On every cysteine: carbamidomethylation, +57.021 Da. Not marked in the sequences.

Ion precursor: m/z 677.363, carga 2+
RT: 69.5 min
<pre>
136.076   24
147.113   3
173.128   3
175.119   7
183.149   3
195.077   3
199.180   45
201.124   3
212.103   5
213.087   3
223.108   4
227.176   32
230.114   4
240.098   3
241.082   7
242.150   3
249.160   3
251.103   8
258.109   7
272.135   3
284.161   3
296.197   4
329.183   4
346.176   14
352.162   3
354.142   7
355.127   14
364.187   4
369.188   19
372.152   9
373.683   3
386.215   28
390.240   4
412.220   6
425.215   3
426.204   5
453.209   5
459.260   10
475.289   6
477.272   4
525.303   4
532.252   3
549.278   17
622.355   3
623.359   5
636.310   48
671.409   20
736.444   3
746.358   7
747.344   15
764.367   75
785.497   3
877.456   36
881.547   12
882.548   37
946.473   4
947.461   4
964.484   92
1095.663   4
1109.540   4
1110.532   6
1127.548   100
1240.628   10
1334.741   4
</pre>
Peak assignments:
136.076: immonium Y
173.128: int. SI-28
175.119: y1
199.180: a2
201.124: int. SI
212.103: int. PN
223.108: int. YS-28
227.176: b2
242.150: int. IQ
251.103: int. YS
272.135: y2-17
329.183: int. SIQ
346.176: int. LYS-18
364.187: int. LYS
369.188: y3-17
373.683: y6-18^2+
386.215: y3
390.240: b3
459.260: b4-18
477.272: b4
532.252: y4-17
549.278: y4
636.310: y5
746.358: y6-18
747.344: y6-17
764.367: y6
877.456: y7
946.473: y8-18
947.461: y8-17
964.484: y8
1109.540: y9-18
1127.548: y9
1240.628: y10
Candidate sequences:
1) LLYSIQSYPNR (0.99)
Bond coverage: 9 of 10; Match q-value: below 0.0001; Source protein: Ciliary microtubule inner protein 2A-C-like domain-containing protein (g.27470, A0A1B6GGD5); Residues whose order the peaks leave open: P9-N10
Likely co-fragmented peptide: QENVPLPVSGAIK [z=2] - y1 147.113, b2 258.109, b3 372.152, y5 475.289, y7 671.409, y9 881.547

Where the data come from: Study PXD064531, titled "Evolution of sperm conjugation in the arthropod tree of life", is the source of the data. Recorded for this sample: organism: Cuerna striata; material: spermatostyles (pooled from several males); extract: SDS-PAGE gel slice, in-gel tryptic digest; fraction: gel slice 2. The peptides result from digestion with trypsin. Tandem mass spectra were obtained on Orbitrap Fusion Lumos.